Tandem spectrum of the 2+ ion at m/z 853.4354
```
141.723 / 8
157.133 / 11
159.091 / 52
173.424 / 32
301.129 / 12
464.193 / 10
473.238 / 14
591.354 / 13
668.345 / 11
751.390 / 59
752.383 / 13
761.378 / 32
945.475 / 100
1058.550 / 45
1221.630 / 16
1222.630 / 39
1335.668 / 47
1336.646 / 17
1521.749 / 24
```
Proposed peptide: AIWNYIH[+57.0215]C[+57.0215]VFGIR
Posterior probability: 90%
Theoretical neutral mass: 1704.8559 Da | Organism: Homo sapiens | Precursor neutral mass: 1704.856 Da | Order not fixed by the main ion series: A1-I2, V9-R13
Fragment matches:
```
141.723 / 8 "none"
157.133 / 11 "a2"
159.091 / 52 "immonium W"
173.424 / 32 "none"
301.129 / 12 "int WN"
464.193 / 10 "int WNY"
473.238 / 14 "y7^2+"
591.354 / 13 "y5"
668.345 / 11 "y10^2+"
751.390 / 59 "y6"
752.383 / 13 "none"
761.378 / 32 "y11^2+"
945.475 / 100 "y7"
1058.550 / 45 "y8"
1221.630 / 16 "y9"
1222.630 / 39 "none"
1335.668 / 47 "y10"
1336.646 / 17 "none"
1521.749 / 24 "y11"
```

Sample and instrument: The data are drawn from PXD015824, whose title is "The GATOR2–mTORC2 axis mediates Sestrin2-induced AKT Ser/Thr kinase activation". The sample under study is from Homo sapiens. Experimental condition: strain: HepG2; material: cell lysate; extract: anti-Flag pull-down; time: 24 h after adenovirus. The digesting enzyme was trypsin. The fragmentation method was HCD, and the measurements were made on Orbitrap Fusion.